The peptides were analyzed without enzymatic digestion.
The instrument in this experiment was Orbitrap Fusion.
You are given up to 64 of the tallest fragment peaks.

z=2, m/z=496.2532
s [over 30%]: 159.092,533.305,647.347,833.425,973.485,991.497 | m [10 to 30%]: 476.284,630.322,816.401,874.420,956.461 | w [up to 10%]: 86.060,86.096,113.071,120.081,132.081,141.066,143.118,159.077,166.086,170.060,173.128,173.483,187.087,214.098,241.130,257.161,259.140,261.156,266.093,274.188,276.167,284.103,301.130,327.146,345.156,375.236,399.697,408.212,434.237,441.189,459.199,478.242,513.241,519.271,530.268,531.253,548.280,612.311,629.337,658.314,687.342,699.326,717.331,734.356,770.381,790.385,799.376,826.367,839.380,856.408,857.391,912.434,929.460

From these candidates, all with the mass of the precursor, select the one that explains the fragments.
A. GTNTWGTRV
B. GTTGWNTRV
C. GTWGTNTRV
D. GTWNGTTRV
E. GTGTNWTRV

Answer: D (GTWNGTTRV). Matching the b and y ions to the spectrum gives 5 for A, 5 for B, 7 for C, 10 for D and 5 for E.

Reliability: 0.99
Explained peaks:
141.066: b2-H2O
159.077: b2
159.092: imm. W
257.161: y2-NH3
274.188: y2
301.130: internal WN
327.146: b3-H2O
345.156: b3
375.236: y3
408.212: y7-H2O++
441.189: b4-H2O
459.199: b4
476.284: y4
533.305: y5
629.337: y6-H2O
630.322: y6-NH3
647.347: y6
816.401: y7-NH3
833.425: y7
856.408: b8-H2O
857.391: b8-NH3
874.420: b8
991.497: prec